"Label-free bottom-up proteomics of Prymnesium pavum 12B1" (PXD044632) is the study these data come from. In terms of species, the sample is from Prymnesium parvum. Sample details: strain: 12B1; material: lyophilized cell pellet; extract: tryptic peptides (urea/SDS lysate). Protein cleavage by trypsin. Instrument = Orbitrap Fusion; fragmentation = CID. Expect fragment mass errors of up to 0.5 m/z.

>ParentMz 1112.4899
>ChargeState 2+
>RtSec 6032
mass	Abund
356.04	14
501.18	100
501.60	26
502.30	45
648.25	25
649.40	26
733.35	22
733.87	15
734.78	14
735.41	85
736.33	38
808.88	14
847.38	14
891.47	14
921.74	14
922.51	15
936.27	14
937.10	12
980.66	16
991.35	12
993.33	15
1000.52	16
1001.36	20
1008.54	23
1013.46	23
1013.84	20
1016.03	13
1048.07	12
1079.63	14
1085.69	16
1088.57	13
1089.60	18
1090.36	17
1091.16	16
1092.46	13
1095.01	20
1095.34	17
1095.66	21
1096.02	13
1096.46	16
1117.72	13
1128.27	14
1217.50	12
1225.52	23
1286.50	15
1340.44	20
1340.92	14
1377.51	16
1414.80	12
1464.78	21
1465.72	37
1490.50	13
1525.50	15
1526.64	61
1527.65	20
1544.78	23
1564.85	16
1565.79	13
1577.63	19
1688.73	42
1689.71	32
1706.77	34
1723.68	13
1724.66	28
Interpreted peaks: y5 at 501.18, y6 at 648.25, y7 at 735.41, y9 at 1008.54, y10 at 1095.66, y14 at 1525.50, y15 at 1688.73, b9 at 1000.52, b15 at 1723.68, y7 13C at 736.33, y15 13C at 1689.71
Peptide: LFSTSYGEDESSWSFPAASR
Confidence: 99%
Modifications: none | Chemical formula: C99H138N24O35 | Mass error: -4.7 ppm | Bond coverage: 8 of 19 | Protein match: Peptidase S53 domain-containing protein (AB1Y20_018195, A0AB34JMS3) | Protein's organism: Prymnesium parvum | Observed mass: 2222.965 Da | Order not shown by the fragments: L1-S5, G7-D9, S12-W13, P16-R20